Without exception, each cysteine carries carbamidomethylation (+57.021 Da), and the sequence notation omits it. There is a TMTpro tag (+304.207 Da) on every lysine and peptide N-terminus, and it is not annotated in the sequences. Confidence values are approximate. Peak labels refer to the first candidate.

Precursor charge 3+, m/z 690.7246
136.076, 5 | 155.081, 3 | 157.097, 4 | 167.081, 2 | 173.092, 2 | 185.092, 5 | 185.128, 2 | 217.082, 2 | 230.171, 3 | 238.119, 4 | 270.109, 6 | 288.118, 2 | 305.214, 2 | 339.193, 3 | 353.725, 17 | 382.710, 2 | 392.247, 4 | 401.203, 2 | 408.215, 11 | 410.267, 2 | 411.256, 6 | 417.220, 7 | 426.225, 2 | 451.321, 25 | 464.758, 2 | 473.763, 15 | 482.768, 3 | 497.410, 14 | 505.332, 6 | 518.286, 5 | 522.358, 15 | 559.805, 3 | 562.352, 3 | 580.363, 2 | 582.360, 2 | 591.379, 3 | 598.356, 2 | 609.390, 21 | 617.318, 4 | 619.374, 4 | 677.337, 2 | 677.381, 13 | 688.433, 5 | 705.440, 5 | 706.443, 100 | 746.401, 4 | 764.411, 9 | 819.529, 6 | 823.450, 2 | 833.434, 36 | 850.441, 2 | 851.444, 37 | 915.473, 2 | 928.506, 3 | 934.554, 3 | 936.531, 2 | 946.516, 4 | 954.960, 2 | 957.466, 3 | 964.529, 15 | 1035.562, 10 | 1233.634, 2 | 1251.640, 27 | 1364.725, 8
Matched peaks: y(1) +K = 451.321, y(2) +A = 522.358, y(3) +S = 609.390, y(4) +P = 706.443, y(4)²⁺ = 353.725, y(5) +L = 819.529, y(5)²⁺ = 410.267, y(6) +D = 934.554, b(1) +S = 392.247, b(2) +L = 505.332, b(3) +G = 562.352, b(4) +D = 677.381, b(5) +S = 764.411, b(6) +S = 851.444, b(7) +L = 964.529, b(8) +A = 1035.562, b(10) +TD = 1251.640, b(11) +L = 1364.725, y(3)-H2O = 591.379, y(4)-H2O = 688.433, b(5)-H2O = 746.401, b(6)-H2O = 833.434, b(7)-H2O = 946.516, b(10)-H2O = 1233.634, a(6) = 823.450, a(7) = 936.531, int(AT-H2O) = 155.081, int(PS-CO) = 157.097, int(PS-H2O) = 167.081, int(AT) = 173.092, int(PS) = 185.092, int(LA) = 185.128, int(TD) = 217.082, int(ATD-H2O) = 270.109, int(ATD) = 288.118, int(LATD) = 401.203, tag ion = 305.214
Leading candidate: SLGDSSLATDLPSAK
ID confidence: 99%
Modifications: only the fixed ones | Chemical formula: C77[13C]14H154N18[15N]4O31 | Calculated monoisotopic mass: 2069.1501 Da | Bond coverage: 14 of 14 | Neutral mass: 2069.152 Da | Order not fixed by the main ion series: none

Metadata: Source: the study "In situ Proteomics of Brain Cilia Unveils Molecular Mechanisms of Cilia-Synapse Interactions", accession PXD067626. The sample was prepared from Mus musculus. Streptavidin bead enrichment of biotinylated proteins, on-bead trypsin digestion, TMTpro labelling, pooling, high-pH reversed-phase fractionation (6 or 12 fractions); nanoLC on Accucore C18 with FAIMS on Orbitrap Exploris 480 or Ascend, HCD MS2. The sample: extract: streptavidin-enriched biotinylated proteins; fraction: fraction 6. The peptides result from digestion with trypsin. The method of fragmentation was HCD.